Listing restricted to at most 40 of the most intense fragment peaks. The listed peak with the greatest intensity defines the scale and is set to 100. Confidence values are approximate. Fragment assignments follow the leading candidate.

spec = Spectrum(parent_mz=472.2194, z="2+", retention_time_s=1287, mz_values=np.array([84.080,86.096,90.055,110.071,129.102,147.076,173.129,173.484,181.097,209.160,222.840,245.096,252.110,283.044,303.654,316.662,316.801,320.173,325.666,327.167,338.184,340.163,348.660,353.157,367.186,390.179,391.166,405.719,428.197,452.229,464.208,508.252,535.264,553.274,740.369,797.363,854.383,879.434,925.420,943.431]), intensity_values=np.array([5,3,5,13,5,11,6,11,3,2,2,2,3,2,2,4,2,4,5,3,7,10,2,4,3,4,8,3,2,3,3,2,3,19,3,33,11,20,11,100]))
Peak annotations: 86.096 = immonium L/I, 90.055 = y1, 110.071 = immonium H, 147.076 = y2, 173.129 = a2, 245.096 = int. PM(ox), 252.110 = int. HN, 316.662 = b6-H2O++, 320.173 = b3-H2O, 325.666 = b6++, 327.167 = y4-CH4SO, 338.184 = b3, 353.157 = int. HNT, 390.179 = b7-H2O++, 391.166 = y4, 452.229 = b4, 535.264 = b5-H2O, 553.274 = b5, 797.363 = b7, 854.383 = b8, 943.431 = parent
Best candidate: SLHNTPM(ox)GA (prob. 99%)
Formula: C38H62N12O14S | Calculated mass: 942.4229 Da | Mass error: +1.4 ppm | From protein: Activator of basal transcription 1 (ABT1, Q9ULW3) | Species: Homo sapiens | Neutral mass: 942.424 Da

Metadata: The biological source of the sample is Homo sapiens. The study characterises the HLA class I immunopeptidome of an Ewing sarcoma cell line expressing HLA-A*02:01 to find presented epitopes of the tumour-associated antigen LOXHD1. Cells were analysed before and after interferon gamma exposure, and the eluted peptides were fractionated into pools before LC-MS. Recorded for this sample: run type: fraction series; strain: SK-N-MC expressing HLA-A*02:01; material: cells; health: Ewing sarcoma; treatment: untreated; extract: HLA class I peptides (bb7.2 immunoprecipitation); fraction: 10. Proteolytic digestion was not part of the sample preparation. Acquisition instrument: Orbitrap Fusion.